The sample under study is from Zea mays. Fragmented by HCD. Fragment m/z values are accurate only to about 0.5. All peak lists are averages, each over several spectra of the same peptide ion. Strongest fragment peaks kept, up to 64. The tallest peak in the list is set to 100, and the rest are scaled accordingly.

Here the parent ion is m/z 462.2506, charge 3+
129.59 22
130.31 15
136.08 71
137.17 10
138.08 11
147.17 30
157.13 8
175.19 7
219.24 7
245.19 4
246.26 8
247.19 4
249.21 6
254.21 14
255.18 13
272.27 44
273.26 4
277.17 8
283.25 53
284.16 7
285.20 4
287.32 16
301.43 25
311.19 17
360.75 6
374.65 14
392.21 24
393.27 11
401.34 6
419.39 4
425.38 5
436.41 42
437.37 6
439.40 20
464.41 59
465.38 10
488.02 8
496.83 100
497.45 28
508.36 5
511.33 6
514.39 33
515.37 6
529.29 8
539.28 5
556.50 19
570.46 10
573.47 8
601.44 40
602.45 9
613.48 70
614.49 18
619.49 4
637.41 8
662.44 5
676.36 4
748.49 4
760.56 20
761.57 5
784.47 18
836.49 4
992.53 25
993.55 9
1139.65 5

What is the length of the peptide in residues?
The peptide is 11 residues long.

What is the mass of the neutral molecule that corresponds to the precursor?
1383.730 Da = 3 × (m/z − 1.00728).

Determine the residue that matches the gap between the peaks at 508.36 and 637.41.
The spacing comes out at 129.05. That corresponds to glutamate (E), residue mass 129.04.

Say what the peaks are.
{"y1": 147.17, "y2": 246.26, "b2": 254.21, "b5++": 301.43, "b6++ or b9-H2O+++": 374.65, "a4": 436.41, "b7++": 439.40, "b4": 464.41, "b4 isotope": 465.38, "b8++": 496.83, "y4": 508.36, "b9++": 570.46, "b5": 601.44, "b5 isotope": 602.45, "y5": 637.41, "b6": 748.49, "y6": 784.47, "b8": 992.53, "b8 isotope": 993.55, "b9": 1139.65}

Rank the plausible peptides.
#1 RPPLHFEDFVK: 99%

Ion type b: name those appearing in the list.
b2, b4, b5, b6, b7, b8 and b9.

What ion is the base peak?
At m/z 496.83: b8++, corresponding to the first 8 residues (RPPLHFED), charge 2+.

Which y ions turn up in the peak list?
y1, y2, y4, y5 and y6.

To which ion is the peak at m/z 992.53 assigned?
The ion at m/z 992.53 is b8, corresponding to the first 8 residues (RPPLHFED), charge 1+.